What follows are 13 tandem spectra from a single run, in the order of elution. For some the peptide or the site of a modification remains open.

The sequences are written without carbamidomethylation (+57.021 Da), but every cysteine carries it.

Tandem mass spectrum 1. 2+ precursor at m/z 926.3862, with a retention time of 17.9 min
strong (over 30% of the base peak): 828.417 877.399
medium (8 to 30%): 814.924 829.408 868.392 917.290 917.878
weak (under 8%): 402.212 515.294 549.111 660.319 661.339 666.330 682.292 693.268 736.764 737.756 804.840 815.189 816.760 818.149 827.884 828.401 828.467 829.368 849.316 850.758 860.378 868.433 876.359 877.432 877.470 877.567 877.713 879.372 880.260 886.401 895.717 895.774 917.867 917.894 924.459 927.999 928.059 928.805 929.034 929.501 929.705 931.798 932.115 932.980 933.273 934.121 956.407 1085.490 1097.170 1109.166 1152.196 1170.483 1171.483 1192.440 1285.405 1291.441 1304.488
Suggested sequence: SSARLS[Phospho]QS[Phospho]SQDSSPVR
Reliability: 45%
Alternative assignments: SSARLS[Phospho]QSSQDSS[Phospho]PVR (15%); SSARLS[Phospho]QSS[Phospho]QDSSPVR (10%); SSARLS[Phospho]QSSQDS[Phospho]SPVR (5%)
Same sequence; the site is what is uncertain.
Ion assignments, taking the likeliest candidate: 402.212 b4, 515.294 b5, 682.292 b6, 877.399 parent-H3PO4²⁺, 879.372 b8-H3PO4, 917.867 parent-NH3²⁺, 1170.483 y10, 1192.440 b10

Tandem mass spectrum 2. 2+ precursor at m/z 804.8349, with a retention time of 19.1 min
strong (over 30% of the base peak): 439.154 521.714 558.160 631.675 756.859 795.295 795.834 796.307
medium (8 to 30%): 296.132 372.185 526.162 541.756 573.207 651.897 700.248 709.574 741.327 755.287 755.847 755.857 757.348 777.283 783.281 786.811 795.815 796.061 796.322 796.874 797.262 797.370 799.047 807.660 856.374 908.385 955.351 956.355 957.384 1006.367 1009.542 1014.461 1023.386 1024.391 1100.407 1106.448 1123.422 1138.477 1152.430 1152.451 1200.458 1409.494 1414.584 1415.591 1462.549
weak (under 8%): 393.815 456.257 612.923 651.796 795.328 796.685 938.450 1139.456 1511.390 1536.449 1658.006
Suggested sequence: GHTLY[Phospho]TSDYTNEK
Reliability: 95%
Alternative assignments: none found
From protein: Rho GTPase-activating protein 12 (ARHGAP12, Q8IWW6)
Ion assignments: 296.132 b3, 372.185 y3-H2O, 755.847 parent-H3PO4²⁺, 795.834 parent-H2O²⁺, 796.322 parent-NH3²⁺, 856.374 y7, 955.351 b8, 1100.407 b9-H2O, 1200.458 y9, 1414.584 y11, 1415.591 y11 isotope, 1462.549 b12

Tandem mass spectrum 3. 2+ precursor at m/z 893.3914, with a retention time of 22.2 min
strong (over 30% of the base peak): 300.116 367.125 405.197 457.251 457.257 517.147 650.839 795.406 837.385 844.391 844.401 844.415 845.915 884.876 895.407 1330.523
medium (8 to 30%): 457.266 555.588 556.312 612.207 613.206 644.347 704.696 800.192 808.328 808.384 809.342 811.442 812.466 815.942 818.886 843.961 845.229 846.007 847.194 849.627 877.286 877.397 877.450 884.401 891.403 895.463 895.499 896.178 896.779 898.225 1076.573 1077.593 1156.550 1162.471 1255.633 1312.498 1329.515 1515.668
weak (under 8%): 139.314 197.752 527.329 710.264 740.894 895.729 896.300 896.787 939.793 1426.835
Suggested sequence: RNSSS[Phospho]PVS[Phospho]PASVPGQR
Reliability: 50%
Alternative assignments: RNSS[Phospho]SPVS[Phospho]PASVPGQR (15%); RNS[Phospho]SSPVS[Phospho]PASVPGQR (10%); RNSSS[Phospho]PVSPAS[Phospho]VPGQR (5%)
Same sequence; the site is what is uncertain.
From protein: Probable E3 ubiquitin-protein ligase IRF2BPL (IRF2BPL, Q9H1B7)
Ion assignments, taking the likeliest candidate: 457.251 y4, 556.312 y5, 612.207 b5, 808.328 b7, 811.442 y8, 844.401 parent-H3PO4²⁺, 884.876 parent-NH3²⁺, 1076.573 y11-H3PO4, 1156.550 y11-H2O, 1312.498 b12-NH3, 1329.515 b12

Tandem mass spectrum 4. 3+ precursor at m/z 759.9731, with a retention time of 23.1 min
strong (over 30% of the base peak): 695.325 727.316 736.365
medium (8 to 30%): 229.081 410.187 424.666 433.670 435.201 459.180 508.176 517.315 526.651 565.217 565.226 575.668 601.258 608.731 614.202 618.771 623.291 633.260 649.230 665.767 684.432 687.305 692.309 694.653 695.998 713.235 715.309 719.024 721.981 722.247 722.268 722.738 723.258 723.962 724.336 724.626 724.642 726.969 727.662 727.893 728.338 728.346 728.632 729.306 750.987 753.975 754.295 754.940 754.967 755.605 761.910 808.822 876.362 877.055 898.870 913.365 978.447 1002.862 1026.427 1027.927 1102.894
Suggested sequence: KSEAGHAS[Phospho]S[Phospho]PDSEVTSLCQK
Reliability: 40%
Alternative assignments: KS[Phospho]EAGHASS[Phospho]PDSEVTSLCQK (40%)
Same sequence; the site is what is uncertain.
From protein: Zinc finger CCHC domain-containing protein 8 (ZCCHC8, Q6NZY4)
Ion assignments, taking the likeliest candidate: 424.666 b8²⁺, 435.201 y3, 459.180 b9-H3PO4²⁺, 508.176 b9²⁺, 565.217 b11-H3PO4²⁺, 608.731 b12-H3PO4²⁺, 614.202 b11²⁺, 623.291 y11-H2O²⁺, 713.235 b13-H2O²⁺, 722.247 b13²⁺, 727.316 parent-H3PO4³⁺, 736.365 y6, 753.975 parent-H2O³⁺, 754.295 parent-NH3³⁺, 913.365 b17-H2O²⁺, 1026.427 y19-H3PO4²⁺

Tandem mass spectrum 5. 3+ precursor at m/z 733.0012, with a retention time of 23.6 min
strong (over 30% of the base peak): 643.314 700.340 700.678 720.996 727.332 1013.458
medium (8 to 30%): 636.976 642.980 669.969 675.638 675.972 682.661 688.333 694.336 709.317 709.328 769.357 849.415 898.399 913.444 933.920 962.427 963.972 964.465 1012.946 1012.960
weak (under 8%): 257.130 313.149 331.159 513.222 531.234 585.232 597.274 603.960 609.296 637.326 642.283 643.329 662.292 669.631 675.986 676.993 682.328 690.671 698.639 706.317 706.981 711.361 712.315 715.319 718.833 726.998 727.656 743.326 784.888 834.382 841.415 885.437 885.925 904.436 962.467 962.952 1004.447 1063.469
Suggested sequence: ATTGAEETLMHDQVKPS[Phospho]SSK
Reliability: 35%
Alternative assignments: ATTGAEETLMHDQVKPSSS[Phospho]K (35%); ATTGAEETLMHDQVKPSS[Phospho]SK (30%)
Same sequence; the site is what is uncertain.
From protein: Dual E2 ubiquitin-conjugating enzyme/E3 ubiquitin-protein ligase BIRC6 (BIRC6, Q9NR09)
Ion assignments, taking the likeliest candidate: 313.149 b4-H2O, 331.159 b4, 513.222 b6-H2O, 531.234 b6, 585.232 y5, 662.292 y11²⁺, 675.638 y18³⁺, 675.972 y18³⁺ isotope, 700.340 parent-H3PO4³⁺, 700.678 parent-H3PO4³⁺ isotope, 709.317 y19³⁺, 718.833 y12²⁺, 726.998 parent-H2O³⁺, 727.332 parent-NH3³⁺, 743.326 b8-H2O, 769.357 y13²⁺, 784.888 y14-H3PO4²⁺, 849.415 y15-H3PO4²⁺, 898.399 y15²⁺, 913.444 y17-H3PO4²⁺, 933.920 y16²⁺, 962.427 y17²⁺, 963.972 y18-H3PO4²⁺, 1004.447 y18-NH3²⁺, 1012.960 y18²⁺, 1013.458 y18²⁺ isotope, 1063.469 y19²⁺

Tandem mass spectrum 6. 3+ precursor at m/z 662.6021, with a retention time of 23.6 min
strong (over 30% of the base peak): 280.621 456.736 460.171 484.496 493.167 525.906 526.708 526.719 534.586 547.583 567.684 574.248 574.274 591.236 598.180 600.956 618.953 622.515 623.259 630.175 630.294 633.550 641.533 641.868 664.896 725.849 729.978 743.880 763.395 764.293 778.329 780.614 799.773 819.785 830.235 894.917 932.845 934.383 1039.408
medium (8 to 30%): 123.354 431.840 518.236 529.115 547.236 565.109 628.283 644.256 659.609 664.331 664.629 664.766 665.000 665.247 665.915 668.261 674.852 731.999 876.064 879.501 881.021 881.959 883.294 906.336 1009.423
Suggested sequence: RDEMWSEGRY[Phospho]EYER
Reliability: 45%
Alternative assignments: RDEMWSEGRYEY[Phospho]ER (45%)
Same sequence; the site is what is uncertain.
From protein: Isoform 2 of Periphilin-1 (PPHLN1, Q8NEY8-2)
Ion assignments, taking the likeliest candidate: 526.708 y7²⁺, 574.248 b9²⁺, 591.236 y8²⁺, 906.336 b13²⁺, 934.383 b7

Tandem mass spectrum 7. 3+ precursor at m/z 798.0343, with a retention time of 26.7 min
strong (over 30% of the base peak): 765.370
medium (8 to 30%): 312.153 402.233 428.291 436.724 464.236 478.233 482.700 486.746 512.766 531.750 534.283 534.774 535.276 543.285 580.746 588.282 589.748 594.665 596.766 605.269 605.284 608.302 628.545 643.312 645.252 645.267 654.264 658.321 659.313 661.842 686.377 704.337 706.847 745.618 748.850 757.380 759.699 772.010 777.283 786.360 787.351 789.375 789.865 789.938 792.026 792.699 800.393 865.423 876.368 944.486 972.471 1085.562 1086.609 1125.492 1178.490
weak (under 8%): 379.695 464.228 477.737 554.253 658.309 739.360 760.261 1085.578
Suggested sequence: RLDSDAVNTIESQSVS[Phospho]PDHNK
Reliability: 80%
Alternative assignments: RLDSDAVNTIESQS[Phospho]VSPDHNK (5%)
Same sequence; the site is what is uncertain.
From protein: tRNA dimethylallyltransferase (TRIT1, Q9H3H1)
Ion assignments, taking the likeliest candidate: 477.737 b9-H2O²⁺, 478.233 b9-NH3²⁺, 486.746 b9²⁺, 534.283 b10-H2O²⁺, 534.774 b10-NH3²⁺, 535.276 b10-NH3²⁺ isotope, 543.285 b10²⁺, 580.746 y10-H2O²⁺, 589.748 y10²⁺, 605.284 y11-H3PO4²⁺, 645.267 y11-H2O²⁺, 654.264 y11²⁺, 658.321 b6, 706.847 b13-NH3²⁺, 739.360 b7-H2O, 757.380 b7, 760.261 y6-NH3, 765.370 parent-H3PO4³⁺, 777.283 y6, 792.026 parent-H2O³⁺, 865.423 y8-H3PO4, 876.368 y7, 944.486 a9, 972.471 b9, 1085.562 b10, 1178.490 y10

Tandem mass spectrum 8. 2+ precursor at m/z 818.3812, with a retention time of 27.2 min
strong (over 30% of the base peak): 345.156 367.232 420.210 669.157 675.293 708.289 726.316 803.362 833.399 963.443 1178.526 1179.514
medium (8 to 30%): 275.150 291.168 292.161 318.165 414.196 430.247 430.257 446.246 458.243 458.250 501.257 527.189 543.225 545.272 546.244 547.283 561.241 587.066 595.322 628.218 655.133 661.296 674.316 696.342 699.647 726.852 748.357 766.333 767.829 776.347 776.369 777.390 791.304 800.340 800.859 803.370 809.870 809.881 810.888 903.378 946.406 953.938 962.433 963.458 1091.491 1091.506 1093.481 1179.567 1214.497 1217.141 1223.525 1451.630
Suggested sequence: LACLSEEGNEIESGK
Reliability: 99%
Alternative assignments: none found
From protein: Exosome complex exonuclease RRP44 (DIS3, Q9Y2L1)
Ion assignments: 291.168 y3, 345.156 b3, 414.196 int. GNEI, 420.210 y4, 430.247 a4, 458.243 b4, 545.272 b5, 546.244 y10²⁺, 674.316 b6, 726.316 y13²⁺, 776.369 y7, 803.362 b7, 809.870 parent-NH3²⁺, 833.399 y8, 962.433 y9, 1091.491 y10, 1178.526 y11, 1451.630 y13

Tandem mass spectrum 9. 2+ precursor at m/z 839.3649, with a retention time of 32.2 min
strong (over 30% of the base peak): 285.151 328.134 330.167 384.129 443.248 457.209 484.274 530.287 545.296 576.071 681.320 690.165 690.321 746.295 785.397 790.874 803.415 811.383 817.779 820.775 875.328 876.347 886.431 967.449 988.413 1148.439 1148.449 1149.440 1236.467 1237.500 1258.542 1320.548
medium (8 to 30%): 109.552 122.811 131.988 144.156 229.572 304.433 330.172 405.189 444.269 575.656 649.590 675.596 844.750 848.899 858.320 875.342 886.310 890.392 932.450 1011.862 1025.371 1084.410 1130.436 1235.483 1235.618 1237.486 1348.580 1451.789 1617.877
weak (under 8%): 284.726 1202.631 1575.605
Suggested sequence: SELISCIENGNY[Phospho]AK
Reliability: 90%
Alternative assignments: none found
From protein: Bromodomain-containing protein 1 (BRD1, O95696)
Ion assignments: 330.167 b3, 443.248 b4, 530.287 b5, 690.321 b6, 746.295 y6, 785.397 b7-H2O, 803.415 b7, 858.320 y7-NH3, 875.328 y7, 932.450 b8, 988.413 y8, 1130.436 y9-H2O, 1148.449 y9, 1235.483 y10, 1348.580 y11

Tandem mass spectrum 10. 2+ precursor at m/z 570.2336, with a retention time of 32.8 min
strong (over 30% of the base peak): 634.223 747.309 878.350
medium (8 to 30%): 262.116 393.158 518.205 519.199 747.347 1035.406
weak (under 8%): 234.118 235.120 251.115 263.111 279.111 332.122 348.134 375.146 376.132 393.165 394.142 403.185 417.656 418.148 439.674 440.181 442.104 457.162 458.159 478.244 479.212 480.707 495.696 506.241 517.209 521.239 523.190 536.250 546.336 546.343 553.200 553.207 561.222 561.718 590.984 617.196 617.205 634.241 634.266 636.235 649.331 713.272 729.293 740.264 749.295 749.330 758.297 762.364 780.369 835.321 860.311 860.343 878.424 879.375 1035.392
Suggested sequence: NFMIDTY[Phospho]R
Reliability: 98%
Alternative assignments: none found
Ion assignments: 262.116 b2, 375.146 b3-H2O, 376.132 b3-NH3, 393.158 b3, 418.148 y2, 439.674 y6²⁺, 478.244 a4, 506.241 b4, 519.199 y3, 521.239 parent-H3PO4²⁺, 561.222 parent-H2O²⁺, 561.718 parent-NH3²⁺, 617.196 y4-NH3, 634.223 y4, 729.293 y5-H2O, 747.309 y5, 860.343 y6-H2O, 878.350 y6

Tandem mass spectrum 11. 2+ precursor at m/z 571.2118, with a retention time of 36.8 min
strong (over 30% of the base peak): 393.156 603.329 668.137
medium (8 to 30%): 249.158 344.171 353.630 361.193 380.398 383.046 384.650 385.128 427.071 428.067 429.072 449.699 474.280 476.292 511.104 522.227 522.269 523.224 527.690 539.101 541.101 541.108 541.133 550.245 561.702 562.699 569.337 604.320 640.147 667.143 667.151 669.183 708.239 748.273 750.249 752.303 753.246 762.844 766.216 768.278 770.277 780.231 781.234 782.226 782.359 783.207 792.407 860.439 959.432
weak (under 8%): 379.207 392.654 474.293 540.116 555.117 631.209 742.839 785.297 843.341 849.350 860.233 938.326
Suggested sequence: GS[Phospho]AY[Phospho]EIWR
Reliability: 90%
Alternative assignments: none found
From protein: Isoform 6 of Titin (TTN, Q8WZ42-6)
Ion assignments: 344.171 y2-NH3, 361.193 y2, 474.280 y3, 511.104 a4, 522.227 parent-H3PO4²⁺, 539.101 b4, 562.699 parent-NH3²⁺, 603.329 y4, 640.147 a5, 668.137 b5, 781.234 b6

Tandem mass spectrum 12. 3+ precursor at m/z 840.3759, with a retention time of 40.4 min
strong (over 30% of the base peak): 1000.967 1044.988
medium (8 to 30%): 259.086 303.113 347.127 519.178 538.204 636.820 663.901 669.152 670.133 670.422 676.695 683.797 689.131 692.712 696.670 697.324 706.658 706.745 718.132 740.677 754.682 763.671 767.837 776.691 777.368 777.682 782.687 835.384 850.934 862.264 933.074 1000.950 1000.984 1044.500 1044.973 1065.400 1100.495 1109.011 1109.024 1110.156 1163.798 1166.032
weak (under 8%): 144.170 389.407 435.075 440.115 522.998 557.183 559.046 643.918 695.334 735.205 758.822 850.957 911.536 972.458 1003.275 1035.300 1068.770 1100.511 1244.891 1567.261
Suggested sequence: [Acetyl]-MEESGY[Phospho]ESVLCVKPDVHVYR
Reliability: 90%
Alternative assignments: none found
From protein: Adaptin ear-binding coat-associated protein 2 (NECAP2, Q9NVZ3)
Ion assignments: 519.178 b4, 636.820 y10²⁺, 782.687 y19³⁺, 850.934 y14²⁺, 972.458 y15²⁺, 1000.967 y16²⁺, 1035.300 b8, 1044.500 y17²⁺, 1100.495 y18-NH3²⁺, 1109.011 y18²⁺

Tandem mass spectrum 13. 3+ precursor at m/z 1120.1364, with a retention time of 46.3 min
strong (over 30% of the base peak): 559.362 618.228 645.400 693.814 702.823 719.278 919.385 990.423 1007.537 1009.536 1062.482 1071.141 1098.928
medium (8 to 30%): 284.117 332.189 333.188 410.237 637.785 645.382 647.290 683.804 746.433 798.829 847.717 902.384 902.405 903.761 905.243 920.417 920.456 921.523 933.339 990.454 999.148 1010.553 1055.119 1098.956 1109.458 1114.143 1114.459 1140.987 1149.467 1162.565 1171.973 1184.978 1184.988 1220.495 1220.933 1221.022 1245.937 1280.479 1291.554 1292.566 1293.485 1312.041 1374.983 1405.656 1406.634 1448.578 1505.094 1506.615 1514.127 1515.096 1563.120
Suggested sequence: FAGY[Phospho]VTSIAATELEDDDDDY[Phospho]SSSTSLLGQK
Reliability: 90%
Alternative assignments: none found
From protein: Splicing factor 3B subunit 1 (SF3B1, O75533)
Ion assignments: 332.189 y3, 618.228 b5, 645.400 y6, 719.278 b6, 746.433 y7, 919.385 b8, 990.423 b9, 1007.537 y10, 1098.928 y19²⁺, 1114.143 parent-H2O³⁺, 1114.459 parent-NH3³⁺, 1149.467 y20²⁺, 1184.978 y21²⁺, 1220.495 y22²⁺, 1291.554 b12, 1312.041 y24-NH3²⁺

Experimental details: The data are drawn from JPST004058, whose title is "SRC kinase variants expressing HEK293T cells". The sample was obtained from Homo sapiens. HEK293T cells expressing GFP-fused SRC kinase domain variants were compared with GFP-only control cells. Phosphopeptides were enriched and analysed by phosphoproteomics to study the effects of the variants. Sample details: strain: HEK293T; material: cell lysate; extract: TiO2 phosphopeptide enrichment. The protease here was trypsin.